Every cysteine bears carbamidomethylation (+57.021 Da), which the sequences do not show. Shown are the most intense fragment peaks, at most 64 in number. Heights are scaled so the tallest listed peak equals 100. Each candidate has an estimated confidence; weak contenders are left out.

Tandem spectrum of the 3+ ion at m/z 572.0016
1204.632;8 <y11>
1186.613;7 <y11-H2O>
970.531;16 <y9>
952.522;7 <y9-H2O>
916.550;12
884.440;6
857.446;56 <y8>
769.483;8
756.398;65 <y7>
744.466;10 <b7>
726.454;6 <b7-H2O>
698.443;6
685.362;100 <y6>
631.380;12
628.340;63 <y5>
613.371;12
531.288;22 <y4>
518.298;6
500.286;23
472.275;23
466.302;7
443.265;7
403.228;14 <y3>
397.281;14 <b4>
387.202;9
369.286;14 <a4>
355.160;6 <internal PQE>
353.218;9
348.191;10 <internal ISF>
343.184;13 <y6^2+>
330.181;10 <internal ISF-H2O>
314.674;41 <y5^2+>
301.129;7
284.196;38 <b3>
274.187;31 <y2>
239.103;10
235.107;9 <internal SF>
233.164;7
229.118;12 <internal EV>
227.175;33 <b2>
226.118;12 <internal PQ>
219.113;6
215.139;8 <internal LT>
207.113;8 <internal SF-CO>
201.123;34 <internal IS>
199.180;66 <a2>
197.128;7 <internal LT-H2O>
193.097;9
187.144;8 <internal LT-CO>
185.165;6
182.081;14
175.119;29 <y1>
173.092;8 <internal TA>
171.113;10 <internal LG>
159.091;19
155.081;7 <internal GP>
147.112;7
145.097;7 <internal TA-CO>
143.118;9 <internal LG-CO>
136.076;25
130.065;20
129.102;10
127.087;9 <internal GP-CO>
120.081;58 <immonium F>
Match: LLGLISFLTAGPQEVR
Reliability: 0.99
Mods: none
Formula: C79H132N20O22
Mass error: +0.3 ppm
Bonds covered: 13 of 15
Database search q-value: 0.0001
Organism: Acetivibrio thermocellus

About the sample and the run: The sample: organism: SEM1b microbial consortium (Ruminiclostridium thermocellum, Coprothermobacter proteolyticus, Methanothermobacter thermautotrophicus and others); material: cells from culture; medium: spruce cellulose medium; time: 13 h. For digestion, trypsin was used. For these measurements the instrument was Q Exactive and fragmentation was done by HCD.